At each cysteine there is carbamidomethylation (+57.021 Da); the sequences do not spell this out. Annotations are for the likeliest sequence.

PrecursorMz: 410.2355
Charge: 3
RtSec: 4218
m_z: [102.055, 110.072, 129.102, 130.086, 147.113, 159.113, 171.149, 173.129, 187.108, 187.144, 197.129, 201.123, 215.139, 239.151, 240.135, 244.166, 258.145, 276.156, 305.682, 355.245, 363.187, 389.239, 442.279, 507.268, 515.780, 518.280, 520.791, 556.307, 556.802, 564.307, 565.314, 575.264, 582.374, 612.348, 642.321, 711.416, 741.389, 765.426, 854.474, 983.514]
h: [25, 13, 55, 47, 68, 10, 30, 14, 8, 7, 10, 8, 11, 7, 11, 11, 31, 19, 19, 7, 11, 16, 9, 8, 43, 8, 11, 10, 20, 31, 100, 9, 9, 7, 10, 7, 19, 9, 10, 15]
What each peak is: 147.113 y1+ +K, 276.156 y2+ +E, 389.239 y3+ +L, 518.280 y4+ +E, 515.780 y8++, 565.314 y9++ +V, 355.245 b3+ +VVR, 582.374 b5+ +LN, 711.416 b6+ +E, 129.102 y1-H2O+, 130.086 y1-NH3+, 258.145 y2-H2O+, 507.268 y8-NH3++, 556.307 y9-H2O++, 556.802 y9-NH3++, 171.149 a2+, 102.055 imm(E)
Possible identities:
#1 VVRLNEELEK - almost certain, 99%
Mods: none
Molecular formula: C53H93N15O18
Calculated monoisotopic mass: 1227.6823 Da
Explained intensity: 65%
Protein: Rho GTPase-activating protein 25 (ARHGAP25, P42331)
Protein's organism: Homo sapiens
Neutral mass: 1227.685 Da

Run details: Sample organism: Homo sapiens. Conditions of this sample: material: colorectal tissue, microdissected cells (FFPE); clinical group: normal mucosa. Proteolysis was carried out with trypsin. Fragmentation | HCD.